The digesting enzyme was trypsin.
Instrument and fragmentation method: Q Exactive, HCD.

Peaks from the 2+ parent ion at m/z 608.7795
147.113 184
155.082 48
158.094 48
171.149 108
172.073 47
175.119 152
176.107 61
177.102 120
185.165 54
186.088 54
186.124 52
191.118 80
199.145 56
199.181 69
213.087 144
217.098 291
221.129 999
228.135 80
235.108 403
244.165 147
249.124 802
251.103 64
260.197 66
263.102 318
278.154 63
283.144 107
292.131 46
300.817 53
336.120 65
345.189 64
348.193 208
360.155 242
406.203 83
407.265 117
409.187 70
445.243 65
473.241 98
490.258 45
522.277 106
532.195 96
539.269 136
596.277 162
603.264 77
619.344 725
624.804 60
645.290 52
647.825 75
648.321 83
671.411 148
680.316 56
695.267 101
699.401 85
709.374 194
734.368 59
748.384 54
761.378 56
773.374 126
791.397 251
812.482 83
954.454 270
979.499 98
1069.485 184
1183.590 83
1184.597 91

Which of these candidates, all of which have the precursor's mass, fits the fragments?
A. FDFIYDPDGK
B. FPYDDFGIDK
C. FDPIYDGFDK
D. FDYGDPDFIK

Answer: D
Matching b and y ions: 4 for A, 2 for B, 6 for C and 10 for D.

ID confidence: 99%
Annotated peaks: y1 147.113, y2 260.197, y3 407.265, y5 619.344, y6 734.368, y7 791.397, y8 954.454, y9 1069.485, b2 263.102, b6 695.267, a2 235.108, int DYG 336.120, int PDF 360.155, int PDFI 473.241